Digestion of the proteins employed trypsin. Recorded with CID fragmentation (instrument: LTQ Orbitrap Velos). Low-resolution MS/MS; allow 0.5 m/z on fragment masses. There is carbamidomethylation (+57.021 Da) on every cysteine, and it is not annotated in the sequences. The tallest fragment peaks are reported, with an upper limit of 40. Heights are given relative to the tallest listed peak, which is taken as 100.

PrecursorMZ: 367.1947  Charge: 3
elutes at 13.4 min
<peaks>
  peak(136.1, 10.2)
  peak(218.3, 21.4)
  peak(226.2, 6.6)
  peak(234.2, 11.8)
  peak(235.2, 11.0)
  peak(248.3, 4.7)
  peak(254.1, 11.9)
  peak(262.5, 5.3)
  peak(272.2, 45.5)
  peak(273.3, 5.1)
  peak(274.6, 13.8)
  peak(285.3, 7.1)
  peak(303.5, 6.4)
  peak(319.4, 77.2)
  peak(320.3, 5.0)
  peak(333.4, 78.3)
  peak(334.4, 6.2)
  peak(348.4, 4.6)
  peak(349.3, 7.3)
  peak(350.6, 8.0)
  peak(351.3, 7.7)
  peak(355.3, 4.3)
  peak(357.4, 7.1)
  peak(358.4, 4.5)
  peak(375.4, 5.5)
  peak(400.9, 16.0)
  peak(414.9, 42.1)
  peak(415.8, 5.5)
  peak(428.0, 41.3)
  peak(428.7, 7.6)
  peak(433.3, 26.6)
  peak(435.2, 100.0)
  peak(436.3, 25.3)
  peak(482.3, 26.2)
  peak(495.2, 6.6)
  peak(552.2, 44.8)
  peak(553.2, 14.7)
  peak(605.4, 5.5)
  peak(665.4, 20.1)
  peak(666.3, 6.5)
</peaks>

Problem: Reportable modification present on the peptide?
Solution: Nope.

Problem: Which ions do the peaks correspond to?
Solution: 272.2 [y(2) +PR] | 435.2 [y(3) +Y] | 218.3 [y(3)²⁺] | 274.6 [y(4)²⁺ +I] | 605.4 [y(5) +G] | 433.3 [y(7)²⁺ +PY] | 495.2 [b(4)] | 248.3 [b(4)²⁺] | 552.2 [b(5) +G] | 665.4 [b(6) +I] | 333.4 [b(6)²⁺] | 414.9 [b(7)²⁺ +Y] | 254.1 [y(2)-H2O] | 136.1 [immonium Y] | 436.3 [y(3) M+1] | 553.2 [b(5) M+1] | 666.3 [b(6) M+1]

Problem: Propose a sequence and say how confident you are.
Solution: PHPYGIYPR
How sure: 0.99

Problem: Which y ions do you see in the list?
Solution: y2, y3, y4, y5 and y7.